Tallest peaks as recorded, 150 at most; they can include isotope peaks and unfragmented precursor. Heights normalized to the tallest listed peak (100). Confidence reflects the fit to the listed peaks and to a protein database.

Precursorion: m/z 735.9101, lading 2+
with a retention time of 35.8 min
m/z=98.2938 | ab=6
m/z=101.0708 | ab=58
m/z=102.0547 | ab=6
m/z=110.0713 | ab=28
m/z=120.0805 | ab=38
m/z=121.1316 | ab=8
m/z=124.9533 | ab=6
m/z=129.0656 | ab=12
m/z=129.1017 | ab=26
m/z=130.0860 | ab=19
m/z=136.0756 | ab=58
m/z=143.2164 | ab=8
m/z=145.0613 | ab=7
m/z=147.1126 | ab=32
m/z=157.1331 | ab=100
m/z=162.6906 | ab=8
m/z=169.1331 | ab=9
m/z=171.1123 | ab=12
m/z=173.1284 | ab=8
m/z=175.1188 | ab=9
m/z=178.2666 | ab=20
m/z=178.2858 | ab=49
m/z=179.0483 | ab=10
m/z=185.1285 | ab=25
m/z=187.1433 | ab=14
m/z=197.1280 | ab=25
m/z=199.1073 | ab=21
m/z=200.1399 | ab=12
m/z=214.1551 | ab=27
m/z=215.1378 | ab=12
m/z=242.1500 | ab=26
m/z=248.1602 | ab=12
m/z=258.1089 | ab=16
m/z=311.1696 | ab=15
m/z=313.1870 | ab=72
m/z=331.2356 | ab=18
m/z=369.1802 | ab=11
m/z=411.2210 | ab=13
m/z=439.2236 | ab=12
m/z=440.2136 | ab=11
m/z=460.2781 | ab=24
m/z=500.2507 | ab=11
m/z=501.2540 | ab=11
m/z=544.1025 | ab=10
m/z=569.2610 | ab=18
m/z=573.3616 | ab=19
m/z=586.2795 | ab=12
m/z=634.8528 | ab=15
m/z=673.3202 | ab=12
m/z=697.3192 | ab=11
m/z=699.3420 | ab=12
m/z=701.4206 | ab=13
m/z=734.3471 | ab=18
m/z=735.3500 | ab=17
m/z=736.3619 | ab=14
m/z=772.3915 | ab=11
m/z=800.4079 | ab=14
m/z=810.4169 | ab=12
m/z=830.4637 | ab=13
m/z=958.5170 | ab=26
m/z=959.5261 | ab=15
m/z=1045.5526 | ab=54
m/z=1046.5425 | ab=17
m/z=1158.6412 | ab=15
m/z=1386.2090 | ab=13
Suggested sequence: AIQLSGAEQLEALK (0.99)
Modifications: none | Mass error: -2.2 ppm | Explained intensity: 44% | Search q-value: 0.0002 | Protein: COP9 signalosome complex subunit 4 (COPS4, Q9BT78) | Protein positions: 33-46 | Order taken from the database: A1-I2, G6-A7, A12-L13
Marked peaks: 101.0708: immonium Q, 102.0547: immonium E, 129.1017: y1-H2O, 130.0860: y1-NH3, 147.1126: y1, 157.1331: a2, 185.1285: b2, 258.1089: int GAE, 313.1870: b3, 331.2356: y3, 460.2781: y4, 573.3616: y5, 634.8528: y12-H2O 2+, 701.4206: y6, 830.4637: y7, 958.5170: y9, 959.5261: y9 13C, 1045.5526: y10, 1158.6412: y11

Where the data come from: The material is from Homo sapiens. Sample conditions: material: conditioned medium; strain: follower subpopulation. The digesting enzyme was trypsin. Spectra were recorded on Thermo Orbitrap Fusion Lumos Tribrid using HCD fragmentation.